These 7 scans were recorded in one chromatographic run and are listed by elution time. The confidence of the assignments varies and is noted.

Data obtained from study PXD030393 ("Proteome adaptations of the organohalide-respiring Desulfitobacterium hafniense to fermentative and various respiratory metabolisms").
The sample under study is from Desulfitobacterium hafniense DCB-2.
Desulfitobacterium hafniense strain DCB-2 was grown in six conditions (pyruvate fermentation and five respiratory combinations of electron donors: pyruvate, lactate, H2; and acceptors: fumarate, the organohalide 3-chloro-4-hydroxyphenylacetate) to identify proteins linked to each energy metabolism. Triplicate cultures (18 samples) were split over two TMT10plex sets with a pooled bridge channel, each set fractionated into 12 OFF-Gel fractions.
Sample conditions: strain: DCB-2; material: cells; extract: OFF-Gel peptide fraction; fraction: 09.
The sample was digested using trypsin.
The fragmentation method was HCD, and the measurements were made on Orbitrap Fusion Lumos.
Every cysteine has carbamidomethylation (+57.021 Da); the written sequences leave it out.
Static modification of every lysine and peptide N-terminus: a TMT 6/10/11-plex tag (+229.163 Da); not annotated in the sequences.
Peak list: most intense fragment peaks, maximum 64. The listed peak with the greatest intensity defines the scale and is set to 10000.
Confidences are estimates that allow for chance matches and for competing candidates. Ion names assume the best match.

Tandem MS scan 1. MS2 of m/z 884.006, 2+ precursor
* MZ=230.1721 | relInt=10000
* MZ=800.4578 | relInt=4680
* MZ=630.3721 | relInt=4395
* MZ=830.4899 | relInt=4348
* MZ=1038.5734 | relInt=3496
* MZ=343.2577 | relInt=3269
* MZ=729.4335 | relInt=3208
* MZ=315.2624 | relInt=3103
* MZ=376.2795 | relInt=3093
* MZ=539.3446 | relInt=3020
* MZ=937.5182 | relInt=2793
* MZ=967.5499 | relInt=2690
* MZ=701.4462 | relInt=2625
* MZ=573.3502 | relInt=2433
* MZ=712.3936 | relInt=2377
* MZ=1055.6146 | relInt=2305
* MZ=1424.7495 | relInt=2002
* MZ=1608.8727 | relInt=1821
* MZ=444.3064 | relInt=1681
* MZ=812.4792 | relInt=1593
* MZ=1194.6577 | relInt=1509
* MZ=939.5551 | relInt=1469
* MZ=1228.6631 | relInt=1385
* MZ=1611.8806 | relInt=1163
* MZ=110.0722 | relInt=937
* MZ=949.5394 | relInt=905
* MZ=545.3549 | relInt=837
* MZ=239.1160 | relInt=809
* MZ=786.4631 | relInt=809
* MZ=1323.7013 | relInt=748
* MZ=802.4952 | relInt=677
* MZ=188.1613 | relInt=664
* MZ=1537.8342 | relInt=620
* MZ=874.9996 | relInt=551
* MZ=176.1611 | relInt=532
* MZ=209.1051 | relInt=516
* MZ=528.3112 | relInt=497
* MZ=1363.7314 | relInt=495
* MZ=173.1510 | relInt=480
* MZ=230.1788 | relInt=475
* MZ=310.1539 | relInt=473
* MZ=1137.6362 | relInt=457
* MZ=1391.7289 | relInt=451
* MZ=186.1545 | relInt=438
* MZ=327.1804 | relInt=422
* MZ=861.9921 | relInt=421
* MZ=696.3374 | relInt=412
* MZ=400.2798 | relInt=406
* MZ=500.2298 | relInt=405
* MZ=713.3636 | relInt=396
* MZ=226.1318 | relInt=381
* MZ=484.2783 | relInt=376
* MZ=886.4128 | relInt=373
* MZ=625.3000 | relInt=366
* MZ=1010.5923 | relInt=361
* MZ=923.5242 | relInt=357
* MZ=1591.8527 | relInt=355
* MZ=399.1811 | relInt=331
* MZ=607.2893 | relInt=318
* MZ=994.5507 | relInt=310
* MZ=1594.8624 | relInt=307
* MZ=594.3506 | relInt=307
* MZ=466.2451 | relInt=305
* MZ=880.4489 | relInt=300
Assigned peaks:
  376.2795 y1+
  539.3446 y2+
  800.4578 y4+
  937.5182 y5+
  1137.6362 y7+
  1194.6577 y8+
  1323.7013 y9+
  1424.7495 y10+
  343.2577 b1+
  444.3064 b2+
  573.3502 b3+
  630.3721 b4+
  830.4899 b6+
  967.5499 b7+
  484.2783 b7++
  1228.6631 b9+
  1391.7289 b10+
  712.3936 y3-NH3+
  812.4792 b6-H2O+
  949.5394 b7-H2O+
  315.2624 a1+
  545.3549 a3+
  802.4952 a6+
  939.5551 a7+
  1363.7314 a10+
  874.9996 precursor-H2O++
  209.1051 int. HA
  239.1160 int. TH
  310.1539 int. THA
  399.1811 int. HAW[+3.9949]
  500.2298 int. THAW[+3.9949]
  110.0722 Imm-H
  230.1721 intact tag
Matches:
1. ITEGVTHAW[+3.9949]YK, probability 0.90
PTMs: oxidation to kynurenine on W9
Formula: C76[13C]8H129N17[15N]2O22
Organism: Desulfitobacterium hafniense

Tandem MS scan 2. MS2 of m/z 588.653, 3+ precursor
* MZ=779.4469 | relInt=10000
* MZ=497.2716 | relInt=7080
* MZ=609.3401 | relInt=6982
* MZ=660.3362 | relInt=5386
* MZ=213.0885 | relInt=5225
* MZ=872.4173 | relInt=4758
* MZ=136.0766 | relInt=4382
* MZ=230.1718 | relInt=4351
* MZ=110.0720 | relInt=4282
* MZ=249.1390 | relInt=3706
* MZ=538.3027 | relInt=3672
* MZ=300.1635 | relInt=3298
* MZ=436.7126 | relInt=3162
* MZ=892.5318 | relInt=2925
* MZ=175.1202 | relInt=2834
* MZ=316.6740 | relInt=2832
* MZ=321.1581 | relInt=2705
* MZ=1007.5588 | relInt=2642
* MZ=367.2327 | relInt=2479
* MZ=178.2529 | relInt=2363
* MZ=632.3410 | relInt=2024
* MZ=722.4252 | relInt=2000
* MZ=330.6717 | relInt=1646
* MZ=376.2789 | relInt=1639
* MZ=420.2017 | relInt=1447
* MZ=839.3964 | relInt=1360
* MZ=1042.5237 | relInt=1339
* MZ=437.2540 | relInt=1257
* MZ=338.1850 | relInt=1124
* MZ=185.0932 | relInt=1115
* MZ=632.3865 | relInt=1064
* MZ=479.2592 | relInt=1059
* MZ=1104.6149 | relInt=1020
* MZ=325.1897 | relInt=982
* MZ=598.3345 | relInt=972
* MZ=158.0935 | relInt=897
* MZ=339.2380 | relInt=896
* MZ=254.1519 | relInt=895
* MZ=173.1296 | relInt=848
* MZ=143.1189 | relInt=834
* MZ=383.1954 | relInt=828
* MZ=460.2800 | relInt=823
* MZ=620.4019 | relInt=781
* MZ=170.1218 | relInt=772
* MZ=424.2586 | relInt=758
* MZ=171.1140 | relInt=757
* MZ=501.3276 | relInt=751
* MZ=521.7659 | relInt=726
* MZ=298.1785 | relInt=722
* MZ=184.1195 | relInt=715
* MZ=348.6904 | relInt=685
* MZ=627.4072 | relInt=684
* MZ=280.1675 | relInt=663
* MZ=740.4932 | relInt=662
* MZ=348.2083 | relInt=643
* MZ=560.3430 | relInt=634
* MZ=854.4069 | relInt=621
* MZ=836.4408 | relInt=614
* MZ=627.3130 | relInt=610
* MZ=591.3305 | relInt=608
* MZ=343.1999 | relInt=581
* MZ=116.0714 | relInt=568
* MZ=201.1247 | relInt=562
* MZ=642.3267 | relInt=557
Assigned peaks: nothing assigned
Matches: not identified

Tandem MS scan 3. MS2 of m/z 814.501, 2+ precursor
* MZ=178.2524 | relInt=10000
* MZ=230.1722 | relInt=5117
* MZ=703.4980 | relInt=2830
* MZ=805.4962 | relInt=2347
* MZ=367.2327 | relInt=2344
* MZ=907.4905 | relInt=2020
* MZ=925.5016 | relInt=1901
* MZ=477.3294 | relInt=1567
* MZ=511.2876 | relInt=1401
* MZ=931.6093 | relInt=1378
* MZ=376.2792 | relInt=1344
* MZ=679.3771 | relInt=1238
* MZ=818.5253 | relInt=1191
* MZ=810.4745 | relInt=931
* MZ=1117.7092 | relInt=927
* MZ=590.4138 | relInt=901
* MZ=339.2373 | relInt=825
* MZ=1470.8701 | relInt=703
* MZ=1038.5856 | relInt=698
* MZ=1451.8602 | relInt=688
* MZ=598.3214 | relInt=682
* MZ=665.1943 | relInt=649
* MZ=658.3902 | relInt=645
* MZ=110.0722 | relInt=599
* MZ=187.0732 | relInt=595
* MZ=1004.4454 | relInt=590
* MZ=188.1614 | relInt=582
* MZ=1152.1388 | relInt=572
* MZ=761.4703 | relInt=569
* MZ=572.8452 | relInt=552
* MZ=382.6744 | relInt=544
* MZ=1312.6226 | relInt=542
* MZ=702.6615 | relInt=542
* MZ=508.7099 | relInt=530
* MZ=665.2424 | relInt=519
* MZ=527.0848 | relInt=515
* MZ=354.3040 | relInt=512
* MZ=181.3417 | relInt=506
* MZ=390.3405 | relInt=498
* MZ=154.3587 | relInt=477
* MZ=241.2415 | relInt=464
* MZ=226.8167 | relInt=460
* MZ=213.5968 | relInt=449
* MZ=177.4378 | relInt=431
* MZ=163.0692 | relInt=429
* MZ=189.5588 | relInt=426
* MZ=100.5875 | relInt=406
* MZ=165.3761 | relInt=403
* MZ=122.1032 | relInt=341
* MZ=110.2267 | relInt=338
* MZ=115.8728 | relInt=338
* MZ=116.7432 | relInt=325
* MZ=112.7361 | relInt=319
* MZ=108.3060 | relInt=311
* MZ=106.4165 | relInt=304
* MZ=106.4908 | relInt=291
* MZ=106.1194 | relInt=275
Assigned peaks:
  376.2792 y1+
  477.3294 y2+
  590.4138 y3+
  703.4980 y4+
  818.5253 y5+
  931.6093 y6+
  1117.7092 y8+
  511.2876 b2+
  598.3214 b3+
  810.4745 b5+
  925.5016 b6+
  1038.5856 b7+
  679.3771 b4-H2O+
  907.4905 b6-H2O+
  805.4962 precursor-H2O++
  110.0722 Imm-H
  230.1722 intact tag
Matches:
1. H[+15.9949]QSVLDILTK, probability 0.25
2. another sequence or form, probability 0.75

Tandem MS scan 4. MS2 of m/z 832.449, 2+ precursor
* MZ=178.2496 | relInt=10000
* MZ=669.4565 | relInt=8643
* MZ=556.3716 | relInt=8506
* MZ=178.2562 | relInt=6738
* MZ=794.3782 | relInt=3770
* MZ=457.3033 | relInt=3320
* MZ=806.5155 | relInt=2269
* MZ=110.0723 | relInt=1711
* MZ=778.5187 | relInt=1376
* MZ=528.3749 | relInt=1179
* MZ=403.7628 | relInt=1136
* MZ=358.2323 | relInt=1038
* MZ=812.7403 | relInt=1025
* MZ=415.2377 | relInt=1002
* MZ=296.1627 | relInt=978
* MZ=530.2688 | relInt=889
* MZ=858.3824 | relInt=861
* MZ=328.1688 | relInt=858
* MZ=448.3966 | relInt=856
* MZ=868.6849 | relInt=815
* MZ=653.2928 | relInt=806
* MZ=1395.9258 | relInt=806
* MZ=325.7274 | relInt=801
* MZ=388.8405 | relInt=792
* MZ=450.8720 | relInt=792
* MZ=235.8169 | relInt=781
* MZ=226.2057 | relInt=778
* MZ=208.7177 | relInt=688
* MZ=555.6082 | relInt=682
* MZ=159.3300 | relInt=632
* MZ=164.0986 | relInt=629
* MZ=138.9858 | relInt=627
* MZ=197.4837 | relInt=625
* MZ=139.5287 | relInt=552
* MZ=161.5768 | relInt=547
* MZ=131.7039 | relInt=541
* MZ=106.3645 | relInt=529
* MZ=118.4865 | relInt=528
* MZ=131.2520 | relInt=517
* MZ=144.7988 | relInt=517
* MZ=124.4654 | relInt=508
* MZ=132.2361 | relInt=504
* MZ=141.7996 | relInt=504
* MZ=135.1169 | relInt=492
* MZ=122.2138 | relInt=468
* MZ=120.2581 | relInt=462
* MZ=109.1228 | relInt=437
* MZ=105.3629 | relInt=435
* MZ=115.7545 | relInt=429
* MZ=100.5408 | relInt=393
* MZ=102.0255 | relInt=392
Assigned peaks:
  858.3824 y7+
  358.2323 b2+
  457.3033 b3+
  556.3716 b4+
  669.4565 b5+
  806.5155 b6+
  403.7628 b6++
  794.3782 y7-CH4SO+
  528.3749 a4+
  778.5187 a6+
  296.1627 int. PPT
  530.2688 int. PPTFS
  110.0723 Imm-H
Matches:
1. GAVVIHPPTFSM[+15.9949]Y, probability 0.40
2. another sequence or form, probability 0.60

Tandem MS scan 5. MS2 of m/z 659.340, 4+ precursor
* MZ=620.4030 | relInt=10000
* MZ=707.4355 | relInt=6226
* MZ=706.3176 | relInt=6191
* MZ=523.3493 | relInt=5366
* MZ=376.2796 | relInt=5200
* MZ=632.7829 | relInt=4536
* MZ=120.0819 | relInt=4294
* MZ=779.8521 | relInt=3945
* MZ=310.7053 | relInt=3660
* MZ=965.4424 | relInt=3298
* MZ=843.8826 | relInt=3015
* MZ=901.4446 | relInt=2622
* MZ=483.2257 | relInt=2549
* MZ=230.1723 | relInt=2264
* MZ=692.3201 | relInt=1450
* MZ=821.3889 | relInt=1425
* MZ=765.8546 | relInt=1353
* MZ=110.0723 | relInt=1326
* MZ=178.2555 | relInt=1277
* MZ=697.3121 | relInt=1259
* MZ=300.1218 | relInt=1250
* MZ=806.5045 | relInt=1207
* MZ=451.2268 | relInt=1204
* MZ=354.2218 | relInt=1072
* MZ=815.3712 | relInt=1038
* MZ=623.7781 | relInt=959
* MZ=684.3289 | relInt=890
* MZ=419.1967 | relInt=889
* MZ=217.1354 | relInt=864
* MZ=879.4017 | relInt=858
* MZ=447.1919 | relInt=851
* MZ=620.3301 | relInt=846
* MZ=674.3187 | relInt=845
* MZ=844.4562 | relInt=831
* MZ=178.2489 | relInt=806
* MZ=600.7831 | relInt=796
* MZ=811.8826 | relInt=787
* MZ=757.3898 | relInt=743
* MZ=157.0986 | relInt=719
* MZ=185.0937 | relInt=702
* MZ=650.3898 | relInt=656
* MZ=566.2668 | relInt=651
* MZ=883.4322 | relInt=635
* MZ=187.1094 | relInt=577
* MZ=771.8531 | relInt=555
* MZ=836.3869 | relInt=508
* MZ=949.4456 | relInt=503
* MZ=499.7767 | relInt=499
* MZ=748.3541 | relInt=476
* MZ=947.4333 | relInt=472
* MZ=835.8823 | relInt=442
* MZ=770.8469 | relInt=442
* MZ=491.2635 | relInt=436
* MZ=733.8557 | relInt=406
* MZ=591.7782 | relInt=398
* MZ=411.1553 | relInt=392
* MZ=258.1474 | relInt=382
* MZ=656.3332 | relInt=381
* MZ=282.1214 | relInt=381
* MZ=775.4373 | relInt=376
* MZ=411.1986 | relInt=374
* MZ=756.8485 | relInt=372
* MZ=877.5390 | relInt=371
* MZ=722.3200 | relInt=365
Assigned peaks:
  376.2796 y1+
  523.3493 y2+
  620.4030 y3+
  310.7053 y3++
  707.4355 y4+
  354.2218 y4++
  806.5045 y5+
  877.5390 y6+
  684.3289 b4+
  419.1967 b5++
  965.4424 b6+
  483.2257 b6++
  632.7829 b9++
  706.3176 b10++
  779.8521 b11++
  815.3712 b12++
  843.8826 b13++
  879.4017 b14++
  620.3301 b4-CH4SO+
  901.4446 b6-CH4SO+
  947.4333 b6-H2O+
  566.2668 b8-H2O++
  623.7781 b9-H2O++
  697.3121 b10-H2O++
  770.8469 b11-H2O++
  656.3332 a4+
  157.0986 int. PS-CO
  185.0937 int. PS
  187.1094 int. VS
  258.1474 int. AVS
  282.1214 int. H[+15.9949]Q
  300.1218 int. PSD
  447.1919 int. PSDF
  110.0723 Imm-H
  120.0819 Imm-F
  230.1723 intact tag
Matches:
1. GM[+15.9949]SYH[+15.9949]QPSDFFAGAAVSPFK, probability 0.30
2. GM[+15.9949]SYHQP[+15.9949]SDFFAGAAVSPFK, probability 0.10
3. another sequence or form, probability 0.60

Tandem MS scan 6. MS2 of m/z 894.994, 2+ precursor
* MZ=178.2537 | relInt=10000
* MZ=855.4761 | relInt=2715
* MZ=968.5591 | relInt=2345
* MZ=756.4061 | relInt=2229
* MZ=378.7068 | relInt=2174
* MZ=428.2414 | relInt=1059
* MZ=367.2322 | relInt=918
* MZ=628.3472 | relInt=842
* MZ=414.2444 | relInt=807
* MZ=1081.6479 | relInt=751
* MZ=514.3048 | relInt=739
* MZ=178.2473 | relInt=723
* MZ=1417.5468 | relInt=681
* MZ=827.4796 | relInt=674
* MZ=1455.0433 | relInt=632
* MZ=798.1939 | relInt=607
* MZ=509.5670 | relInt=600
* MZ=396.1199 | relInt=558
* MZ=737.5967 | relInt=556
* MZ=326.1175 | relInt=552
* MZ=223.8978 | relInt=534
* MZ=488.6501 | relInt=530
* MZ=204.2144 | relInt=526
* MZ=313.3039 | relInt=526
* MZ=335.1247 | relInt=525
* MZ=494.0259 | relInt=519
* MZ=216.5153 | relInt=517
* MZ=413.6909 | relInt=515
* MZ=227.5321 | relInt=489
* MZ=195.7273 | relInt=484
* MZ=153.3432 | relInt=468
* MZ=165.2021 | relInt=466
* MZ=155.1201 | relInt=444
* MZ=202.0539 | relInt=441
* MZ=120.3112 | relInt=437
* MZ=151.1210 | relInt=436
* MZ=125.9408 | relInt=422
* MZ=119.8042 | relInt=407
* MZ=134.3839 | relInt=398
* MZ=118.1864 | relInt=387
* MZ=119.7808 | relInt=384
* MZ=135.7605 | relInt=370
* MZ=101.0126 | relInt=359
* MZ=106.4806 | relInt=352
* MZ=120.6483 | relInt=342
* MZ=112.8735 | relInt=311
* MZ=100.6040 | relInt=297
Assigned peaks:
  367.2322 b1+
  514.3048 b2+
  628.3472 b3+
  756.4061 b4+
  855.4761 b5+
  968.5591 b6+
  1081.6479 b7+
  827.4796 a5+
Matches:
1. HFNQVIIGNNGSLF, probability 0.99
PTMs: only the fixed ones
Formula: C79[13C]4H126N21[15N]O22
Organism: Desulfitobacterium hafniense

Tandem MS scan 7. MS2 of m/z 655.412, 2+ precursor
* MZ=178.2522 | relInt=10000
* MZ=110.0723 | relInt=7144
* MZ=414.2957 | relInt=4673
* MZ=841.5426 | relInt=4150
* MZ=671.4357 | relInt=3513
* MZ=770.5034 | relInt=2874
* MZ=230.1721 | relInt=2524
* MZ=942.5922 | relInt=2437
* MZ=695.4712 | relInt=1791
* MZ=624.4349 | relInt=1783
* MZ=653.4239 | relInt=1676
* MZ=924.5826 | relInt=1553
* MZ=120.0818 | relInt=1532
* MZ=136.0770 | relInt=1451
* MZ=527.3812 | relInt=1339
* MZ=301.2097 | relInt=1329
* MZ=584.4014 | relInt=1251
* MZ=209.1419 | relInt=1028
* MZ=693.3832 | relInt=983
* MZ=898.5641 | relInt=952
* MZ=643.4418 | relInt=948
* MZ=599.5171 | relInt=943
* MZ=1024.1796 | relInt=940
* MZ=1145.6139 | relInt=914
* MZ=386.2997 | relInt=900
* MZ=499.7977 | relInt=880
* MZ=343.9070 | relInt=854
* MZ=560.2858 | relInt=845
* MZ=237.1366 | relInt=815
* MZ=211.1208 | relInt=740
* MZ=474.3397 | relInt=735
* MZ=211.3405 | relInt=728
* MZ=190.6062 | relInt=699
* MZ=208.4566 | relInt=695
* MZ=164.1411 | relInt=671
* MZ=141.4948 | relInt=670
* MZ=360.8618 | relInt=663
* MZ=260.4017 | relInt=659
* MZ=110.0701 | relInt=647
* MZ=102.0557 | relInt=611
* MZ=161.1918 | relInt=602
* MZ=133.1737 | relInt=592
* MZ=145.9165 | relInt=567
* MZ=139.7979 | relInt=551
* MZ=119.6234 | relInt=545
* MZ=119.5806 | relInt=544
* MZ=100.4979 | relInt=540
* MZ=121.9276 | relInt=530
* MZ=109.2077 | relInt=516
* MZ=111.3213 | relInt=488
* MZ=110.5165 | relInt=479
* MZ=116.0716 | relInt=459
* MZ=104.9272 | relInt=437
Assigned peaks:
  301.2097 b1+
  414.2957 b2+
  527.3812 b3+
  584.4014 b4+
  671.4357 b5+
  770.5034 b6+
  841.5426 b7+
  942.5922 b8+
  653.4239 b5-H2O+
  924.5826 b8-H2O+
  386.2997 a2+
  643.4418 a5+
  209.1419 int. HV-CO
  237.1366 int. HV
  110.0723 Imm-H
  230.1721 intact tag
Matches:
1. AILGSVATHVL, probability 0.99
PTMs: only the fixed ones
Formula: C57[13C]4H105N14[15N]O16
Organism: Desulfitobacterium hafniense